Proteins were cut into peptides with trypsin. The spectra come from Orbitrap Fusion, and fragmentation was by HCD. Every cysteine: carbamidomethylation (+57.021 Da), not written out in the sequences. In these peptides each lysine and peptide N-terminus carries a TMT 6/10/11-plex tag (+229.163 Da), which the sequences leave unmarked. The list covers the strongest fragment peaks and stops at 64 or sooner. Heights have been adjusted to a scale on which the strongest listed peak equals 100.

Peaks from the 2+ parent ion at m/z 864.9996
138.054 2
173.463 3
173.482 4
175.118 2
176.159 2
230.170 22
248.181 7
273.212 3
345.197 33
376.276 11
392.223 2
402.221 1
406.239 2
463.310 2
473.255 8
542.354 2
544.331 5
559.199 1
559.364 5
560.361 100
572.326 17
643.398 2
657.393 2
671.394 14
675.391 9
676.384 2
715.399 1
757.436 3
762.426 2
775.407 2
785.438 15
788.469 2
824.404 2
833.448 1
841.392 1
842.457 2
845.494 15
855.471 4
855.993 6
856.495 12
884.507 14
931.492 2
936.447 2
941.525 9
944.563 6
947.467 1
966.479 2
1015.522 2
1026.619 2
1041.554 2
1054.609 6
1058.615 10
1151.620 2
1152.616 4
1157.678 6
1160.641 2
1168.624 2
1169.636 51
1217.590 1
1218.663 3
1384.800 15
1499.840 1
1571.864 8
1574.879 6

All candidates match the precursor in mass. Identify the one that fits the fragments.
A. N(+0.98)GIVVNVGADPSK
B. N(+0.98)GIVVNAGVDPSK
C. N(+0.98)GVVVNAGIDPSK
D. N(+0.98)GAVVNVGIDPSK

Answer: D
Matched ions (b and y): 9 for A, 9 for B, 13 for C and 20 for D.

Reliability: 99%
Assignments: 230.17 (whole tag) | 345.20 (b1) | 376.28 (y1) | 402.22 (b2) | 463.31 (y2) | 473.26 (b3) | 542.35 (y3-H2O) | 544.33 (a4) | 560.36 (y3) | 572.33 (b4) | 643.40 (a5) | 671.39 (b5) | 675.39 (y4) | 757.44 (a6) | 785.44 (b6) | 788.47 (y5) | 845.49 (y6) | 855.99 (prec-H2O^2) | 856.50 (prec-NH3^2) | 884.51 (b7) | 941.53 (b8) | 944.56 (y7) | 1026.62 (a9) | 1054.61 (b9) | 1058.62 (y8) | 1151.62 (b10-H2O) | 1152.62 (b10-NH3) | 1157.68 (y9) | 1169.64 (b10) | 1384.80 (y12)